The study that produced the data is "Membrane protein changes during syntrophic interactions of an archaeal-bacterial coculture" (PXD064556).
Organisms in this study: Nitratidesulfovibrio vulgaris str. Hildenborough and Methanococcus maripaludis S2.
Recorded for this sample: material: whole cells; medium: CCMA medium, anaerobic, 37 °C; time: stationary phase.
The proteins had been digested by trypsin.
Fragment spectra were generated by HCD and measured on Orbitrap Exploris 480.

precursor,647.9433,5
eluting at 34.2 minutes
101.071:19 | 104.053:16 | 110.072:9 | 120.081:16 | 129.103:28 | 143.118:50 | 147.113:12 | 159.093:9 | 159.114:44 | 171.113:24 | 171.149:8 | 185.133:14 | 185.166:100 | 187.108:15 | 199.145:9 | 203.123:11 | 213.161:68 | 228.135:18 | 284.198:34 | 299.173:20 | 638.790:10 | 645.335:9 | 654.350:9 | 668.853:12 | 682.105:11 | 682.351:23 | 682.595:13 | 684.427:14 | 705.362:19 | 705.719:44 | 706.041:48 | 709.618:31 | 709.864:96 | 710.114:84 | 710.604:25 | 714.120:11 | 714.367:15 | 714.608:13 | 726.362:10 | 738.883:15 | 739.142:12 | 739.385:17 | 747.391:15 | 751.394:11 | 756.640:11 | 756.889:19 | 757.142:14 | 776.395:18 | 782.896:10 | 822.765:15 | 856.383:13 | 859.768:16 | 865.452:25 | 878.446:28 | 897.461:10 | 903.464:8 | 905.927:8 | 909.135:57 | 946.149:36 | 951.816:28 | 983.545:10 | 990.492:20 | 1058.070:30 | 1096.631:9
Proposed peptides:
1. VLAVQMQDVHPPKEVIDAFKDVASAREDK | 99%
PTMs: none
Calculated monoisotopic mass: 3234.6707 Da
Bond coverage: 15 of 28
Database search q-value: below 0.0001
Source protein: Protein HflK (DVU_0684, Q72E94)
Protein positions: 237-265
Species: Nitratidesulfovibrio vulgaris
Observed mass: 3234.680 Da
Assignments: 147.113: y1; 705.362: y6; 776.395: y7; 990.492: y9; 668.853: y12++; 726.362: y13++; 782.896: y14++; 1058.070: y19++; 705.719: y19+++; 751.394: y20+++; 822.765: y22+++; 865.452: y23+++; 909.135: y24+++; 951.816: y25+++; 213.161: b2; 284.198: b3; 129.103: y1-H2O; 185.166: a2; 299.173: internal-AVQ; 101.071: imm. Q; 104.053: imm. M; 110.072: imm. H; 120.081: imm. F